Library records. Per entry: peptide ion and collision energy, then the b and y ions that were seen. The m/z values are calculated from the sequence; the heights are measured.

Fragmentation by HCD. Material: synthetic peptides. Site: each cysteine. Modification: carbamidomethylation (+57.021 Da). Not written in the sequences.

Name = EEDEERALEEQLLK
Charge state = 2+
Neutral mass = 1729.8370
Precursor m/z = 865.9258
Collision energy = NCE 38
| # | m/z | Abund (%) | label |
| ----- | ----- | ----- | ----- |
| 1 | 147.113 | 100 | y1+ |
| 2 | 259.092 | 30 | b2+ |
| 3 | 260.197 | 75 | y2+ |
| 4 | 373.281 | 20 | y3+ |
| 5 | 374.119 | 9 | b3+ |
| 6 | 430.175 | 3 | b7++ |
| 7 | 486.717 | 4 | b8++ |
| 8 | 501.340 | 6 | y4+ |
| 9 | 503.162 | 4 | b4+ |
| 10 | 550.327 | 2 | y9++ |
| 11 | 551.238 | 7 | b9++ |
| 12 | 614.848 | 3 | y10++ |
| 13 | 615.760 | 8 | b10++ |
| 14 | 630.382 | 5 | y5+ |
| 15 | 632.205 | 3 | b5+ |
| 16 | 679.370 | 5 | y11++ |
| 17 | 679.789 | 3 | b11++ |
| 18 | 736.331 | 2 | b12++ |
| 19 | 736.883 | 3 | y12++ |
| 20 | 759.425 | 4 | y6+ |
| 21 | 788.306 | 16 | b6+ |
| 22 | 859.343 | 13 | b7+ |
| 23 | 872.509 | 1 | y7+ |
| 24 | 943.546 | 3 | y8+ |
| 25 | 972.427 | 34 | b8+ |
| 26 | 1099.647 | 2 | y9+ |
| 27 | 1101.469 | 51 | b9+ |
| 28 | 1228.690 | 2 | y10+ |
| 29 | 1230.512 | 82 | b10+ |
| 30 | 1358.571 | 73 | b11+ |
| 31 | 1471.655 | 24 | b12+ |
| 32 | 1584.739 | 6 | b13+ |
$$$$

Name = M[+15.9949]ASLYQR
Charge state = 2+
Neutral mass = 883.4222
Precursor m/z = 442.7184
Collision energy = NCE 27
| # | m/z | Abund (%) | label |
| ----- | ----- | ----- | ----- |
| 1 | 175.119 | 14 | y1+ |
| 2 | 219.080 | 46 | b2+ |
| 3 | 303.178 | 19 | y2+ |
| 4 | 306.112 | 9 | b3+ |
| 5 | 419.196 | 1 | b4+ |
| 6 | 466.241 | 49 | y3+ |
| 7 | 579.325 | 35 | y4+ |
| 8 | 666.357 | 100 | y5+ |
| 9 | 737.394 | 28 | y6+ |
$$$$

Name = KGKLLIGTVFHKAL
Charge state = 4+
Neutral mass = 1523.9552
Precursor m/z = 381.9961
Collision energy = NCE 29
| # | m/z | Abund (%) | label |
| ----- | ----- | ----- | ----- |
| 1 | 132.102 | 38 | y1+ |
| 2 | 186.124 | 24 | b2+ |
| 3 | 203.139 | 10 | y2+ |
| 4 | 234.650 | 14 | y4++ |
| 5 | 270.697 | 5 | b5++ |
| 6 | 308.184 | 20 | y5++ |
| 7 | 314.219 | 15 | b3+ |
| 8 | 329.199 | 4 | y9+++ |
| 9 | 331.234 | 61 | y3+ |
| 10 | 357.719 | 29 | y6++ |
| 11 | 408.242 | 13 | y7++ |
| 12 | 427.303 | 22 | b4+ |
| 13 | 436.753 | 100 | y8++ |
| 14 | 466.294 | 12 | y13+++ |
| 15 | 468.293 | 70 | y4+ |
| 16 | 493.295 | 33 | y9++ |
| 17 | 540.387 | 32 | b5+ |
| 18 | 606.379 | 5 | y11++ |
| 19 | 615.361 | 62 | y5+ |
| 20 | 653.471 | 3 | b6+ |
| 21 | 714.430 | 15 | y6+ |
| 22 | 811.540 | 8 | b8+ |
| 23 | 815.477 | 7 | y7+ |
| 24 | 872.499 | 30 | y8+ |
$$$$

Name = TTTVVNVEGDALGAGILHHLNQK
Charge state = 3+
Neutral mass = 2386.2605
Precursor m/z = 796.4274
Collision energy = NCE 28
| # | m/z | Abund (%) | label |
| ----- | ----- | ----- | ----- |
| 1 | 147.113 | 6 | y1+ |
| 2 | 203.103 | 19 | b2+ |
| 3 | 275.171 | 3 | y2+ |
| 4 | 304.150 | 11 | b3+ |
| 5 | 389.214 | 12 | y3+ |
| 6 | 403.219 | 17 | b4+ |
| 7 | 502.298 | 12 | y4+ |
| 8 | 530.307 | 4 | y9++ |
| 9 | 594.336 | 9 | y11++ |
| 10 | 616.330 | 3 | b6+ |
| 11 | 639.357 | 19 | y5+ |
| 12 | 650.878 | 3 | y12++ |
| 13 | 686.396 | 15 | y13++ |
| 14 | 715.398 | 3 | b7+ |
| 15 | 743.910 | 7 | y14++ |
| 16 | 772.421 | 35 | y15++ |
| 17 | 776.416 | 18 | y6+ |
| 18 | 836.942 | 68 | y16++ |
| 19 | 886.476 | 41 | y17++ |
| 20 | 889.500 | 15 | y7+ |
| 21 | 943.492 | 100 | b19++ |
| 22 | 993.032 | 89 | y19++ |
| 23 | 1042.566 | 22 | y20++ |
| 24 | 1059.606 | 23 | y9+ |
| 25 | 1093.090 | 24 | y21++ |
| 26 | 1130.643 | 9 | y10+ |
| 27 | 1187.664 | 38 | y11+ |
| 28 | 1300.748 | 11 | y12+ |
| 29 | 1371.786 | 7 | y13+ |
| 30 | 1543.834 | 10 | y15+ |
| 31 | 1672.877 | 4 | y16+ |
$$$$

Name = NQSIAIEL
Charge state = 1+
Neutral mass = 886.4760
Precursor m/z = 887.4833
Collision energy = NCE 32
| # | m/z | Abund (%) | label |
| ----- | ----- | ----- | ----- |
| 1 | 243.109 | 100 | b2+ |
| 2 | 261.145 | 4 | y2+ |
| 3 | 330.141 | 41 | b3+ |
| 4 | 374.229 | 2 | y3+ |
| 5 | 443.225 | 14 | b4+ |
| 6 | 514.262 | 42 | b5+ |
| 7 | 627.346 | 5 | b6+ |
| 8 | 756.389 | 2 | b7+ |
$$$$